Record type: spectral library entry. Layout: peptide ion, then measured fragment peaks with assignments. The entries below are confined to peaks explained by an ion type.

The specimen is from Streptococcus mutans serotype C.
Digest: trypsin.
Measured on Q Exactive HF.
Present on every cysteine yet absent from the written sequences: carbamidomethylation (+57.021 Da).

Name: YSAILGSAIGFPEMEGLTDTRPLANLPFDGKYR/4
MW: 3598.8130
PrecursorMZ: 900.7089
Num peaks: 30
251.1029 5 b2+
254.1500 20 internal SAI-H2O
272.1604 15 internal SAI
304.1282 58 b3-H2O+
322.1379 32 b3+
325.1854 16 internal NLP
329.1830 14 internal LGSA
358.1437 7 internal PEM
385.2444 4 internal SAIL
407.2287 23 a4+
417.2141 8 b4-H2O+
435.2236 20 b4+
441.7271 6 y7++
487.1873 13 internal PEME
523.2985 70 y4+
548.3104 5 b5+
638.3226 5 y5+
745.3825 5 b8-H2O+
824.4514 65 y14++
840.7519 16 y22+++
882.4460 54 y7+
932.4907 26 y16++
1017.5422 43 y18++
1080.5721 6 b11+
1082.0560 22 y19++
1147.5830 29 y20++
1212.0988 20 y21++
1252.1185 14 y22-NH3++
1260.6301 100 y22++
1362.6748 32 y24++
Confidence: 99%

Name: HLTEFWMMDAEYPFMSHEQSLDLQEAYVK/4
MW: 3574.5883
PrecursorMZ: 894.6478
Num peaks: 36
245.1282 10 internal PF
246.1812 19 y2+
247.0741 27 internal MD
251.1502 21 b2+
258.1068 9 internal EQ
316.1125 24 internal DAE
318.1102 7 internal MDA
329.1440 5 internal QEA
378.1135 19 internal MMD
407.6979 6 b6++
409.2423 25 y3+
480.2807 24 y4+
481.2372 6 b4+
609.3175 5 y5+
628.3079 48 b5+
737.3799 9 y6+
786.3901 22 a6+
814.3854 100 b6+
850.4609 18 y7+
917.4293 7 a7+
927.4097 7 b7-H2O+
945.4232 91 b7+
962.9532 6 y16++
965.4828 21 y8+
1002.9770 6 y17-NH3++
1011.4853 67 y17++
1076.4529 16 b8+
1093.0029 23 y18++
1165.5942 19 y10+
1191.4851 27 b9+
1250.5597 9 y21++
1262.5189 16 b10+
1293.6443 7 y11+
1391.5729 42 b11+
1559.7748 9 y13+
1646.7803 8 y14+
Confidence: 90%

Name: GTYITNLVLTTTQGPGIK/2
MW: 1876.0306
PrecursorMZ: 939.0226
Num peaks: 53
129.1018 2 y1-H2O+
130.0862 2 y1-NH3+
136.0755 73 imm Y
147.1118 2 y1+
155.0818 2 internal GP
159.0762 2 b2+
200.1387 3 internal NL-CO
215.1391 8 internal IT
216.0976 9 internal TN
228.1340 6 internal NL
249.1591 12 internal YI-CO
265.1172 2 internal TY
268.1626 3 internal PGI
277.1536 3 internal YI
304.1287 52 b3-H2O+
311.1701 3 internal ITN-H2O
322.1398 20 b3+
325.1861 6 internal GPGI
327.2023 3 internal NLV
329.1819 18 internal ITN
407.2295 4 a4+
414.2699 36 y4+
428.2486 3 internal TNLV
435.2213 7 b4+
442.2644 3 internal ITNL
471.2926 52 y5+
508.2838 2 y10++
518.2599 3 b5-H2O+
536.2716 4 b5+
582.3262 16 y6-NH3+
599.3456 11 y6+
632.3053 7 b6-H2O+
633.2843 12 b6-NH3+
700.3942 24 y7+
745.3853 4 b7-H2O+
746.3679 13 b7-NH3+
763.3994 8 b7+
801.4436 26 y8+
844.4519 6 b8-H2O+
845.4421 8 b8-NH3+
862.4581 3 b8+
884.4778 4 y9-H2O+
902.4916 62 y9+
997.5659 3 y10-H2O+
998.5513 3 y10-NH3+
1015.5770 100 y10+
1096.6339 3 y11-H2O+
1097.6241 6 y11-NH3+
1114.6450 80 y11+
1227.7360 21 y12+
1341.7738 17 y13+
1425.7937 3 y14-NH3+
1442.8165 27 y14+
Confidence: 99%

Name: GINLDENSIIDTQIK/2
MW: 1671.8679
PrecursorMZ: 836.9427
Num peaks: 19
129.1023 15 y1-H2O+
143.1177 86 a2+
171.1123 66 b2+
200.1393 54 internal IN-CO
201.1227 10 internal SI
228.1347 40 internal IN
285.1549 100 b3+
343.1581 14 internal NLD
370.2463 14 y3-H2O+
458.2243 11 internal IDTQ
489.3035 47 y4+
604.3287 55 y5+
717.4205 59 y6+
830.4974 17 y7+
917.5267 42 y8+
1031.5638 43 y9+
1160.5962 37 y10+
1275.6228 57 y11+
1388.7053 12 y12+
Confidence: 99%

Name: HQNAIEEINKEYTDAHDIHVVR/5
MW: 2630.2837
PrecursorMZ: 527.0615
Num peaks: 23
231.0954 5 internal EE-CO
241.0805 6 internal EE-H2O
248.1125 5 b2-H2O+
249.0971 7 b2-NH3+
259.0920 7 internal EE
266.1248 21 b2+
362.1571 9 b3-H2O+
373.2550 10 y3+
380.1663 37 b3+
438.2492 14 y7++
451.2044 100 b4+
473.7650 18 y8++
510.3137 24 y4+
536.2894 5 a5+
564.2881 27 b5+
623.3948 25 y5+
663.3335 9 y11++
690.0167 5 y17+++
719.3387 6 y12-NH3++
738.4221 47 y6+
875.4826 9 y7+
946.5233 7 y8+
1325.6407 5 y11+
Confidence: 99%